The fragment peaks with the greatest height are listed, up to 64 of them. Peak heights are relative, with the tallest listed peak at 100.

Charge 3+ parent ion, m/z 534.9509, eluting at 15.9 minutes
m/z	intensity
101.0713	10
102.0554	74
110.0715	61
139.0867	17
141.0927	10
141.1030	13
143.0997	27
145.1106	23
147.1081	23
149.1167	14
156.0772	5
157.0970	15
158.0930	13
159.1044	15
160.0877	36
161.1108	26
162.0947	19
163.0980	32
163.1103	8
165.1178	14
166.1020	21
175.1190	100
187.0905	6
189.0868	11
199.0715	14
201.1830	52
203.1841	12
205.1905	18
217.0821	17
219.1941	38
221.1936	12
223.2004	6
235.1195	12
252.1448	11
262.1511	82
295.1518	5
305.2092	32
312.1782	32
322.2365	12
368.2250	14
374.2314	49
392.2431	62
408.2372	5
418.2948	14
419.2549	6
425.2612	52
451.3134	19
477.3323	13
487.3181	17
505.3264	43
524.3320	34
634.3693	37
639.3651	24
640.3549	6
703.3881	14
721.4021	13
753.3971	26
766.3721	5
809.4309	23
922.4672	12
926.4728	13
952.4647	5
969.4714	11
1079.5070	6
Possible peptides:
- [+304.2054]-SLESENDVLHR [very strong, 99%]
Modifications: an iTRAQ 8-plex tag on the N-terminus; Molecular formula: C60[13C]7H111N20[15N]O24; Calculated monoisotopic mass: 1601.8316 Da; Mass error: -0.5 ppm
Explained peaks: y1 175.1190 | y2 312.1782 | y3 425.2612 | y4 524.3320 | y6 753.3971 | y8 969.4714 | b1 392.2431 | b2 505.3264 | b3 634.3693 | b4 721.4021 | b7 1079.5070 | y1-NH3 158.0930 | y2-NH3 295.1518 | y3-NH3 408.2372 | b2-H2O 487.3181 | b4-H2O 703.3881 | a2 477.3323 | immonium E 102.0554 | immonium H 110.0715 | cleaved tag 305.2092

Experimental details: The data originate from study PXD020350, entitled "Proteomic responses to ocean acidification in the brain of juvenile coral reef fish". Source organism: Acanthochromis polyacanthus. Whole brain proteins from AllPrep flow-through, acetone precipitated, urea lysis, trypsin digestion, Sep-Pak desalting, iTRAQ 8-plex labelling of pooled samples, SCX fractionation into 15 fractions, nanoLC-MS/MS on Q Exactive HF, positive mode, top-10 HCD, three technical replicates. Experimental condition: material: whole brain; time: juvenile, 5 weeks old; extract: protein, tryptic peptides, SCX fractionated; mixed channels: control and elevated CO2 (short-term, long-term, inter-generational) for sensitive and tolerant parental phenotypes. Proteins were subjected to digestion with trypsin. The experiment used Q Exactive HF as its mass spectrometer.